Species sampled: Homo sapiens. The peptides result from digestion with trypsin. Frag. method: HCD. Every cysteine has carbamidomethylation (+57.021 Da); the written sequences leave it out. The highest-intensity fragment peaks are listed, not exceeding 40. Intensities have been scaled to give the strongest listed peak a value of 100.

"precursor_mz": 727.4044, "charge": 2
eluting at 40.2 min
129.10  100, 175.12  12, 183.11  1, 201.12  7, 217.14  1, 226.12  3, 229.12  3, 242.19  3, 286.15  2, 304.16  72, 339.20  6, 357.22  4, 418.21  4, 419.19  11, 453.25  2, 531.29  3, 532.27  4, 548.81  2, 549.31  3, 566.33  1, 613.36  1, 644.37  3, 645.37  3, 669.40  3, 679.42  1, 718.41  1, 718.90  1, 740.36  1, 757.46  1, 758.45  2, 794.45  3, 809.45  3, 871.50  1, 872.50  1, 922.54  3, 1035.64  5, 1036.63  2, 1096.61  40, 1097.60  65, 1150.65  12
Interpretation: DLKPQNLLIN[Deamidated]ER
Estimated confidence: firm, 99%
Explained intensity: 58%
What each peak is:
  175.12 y1
  201.12 a2
  226.12 int(PQ)
  229.12 b2
  242.19 int(LK)
  286.15 y2-H2O
  304.16 y2
  339.20 b3-H2O
  357.22 b3
  419.19 y3
  453.25 int(PQNL)
  532.27 y4
  549.31 y9++
  566.33 int(PQNLL)
  613.36 y10++
  645.37 y5
  718.41 precursor-H2O++
  718.90 precursor-NH3++
  758.45 y6
  809.45 b7
  922.54 b8
  1035.64 b9
  1097.60 y9
  1150.65 b10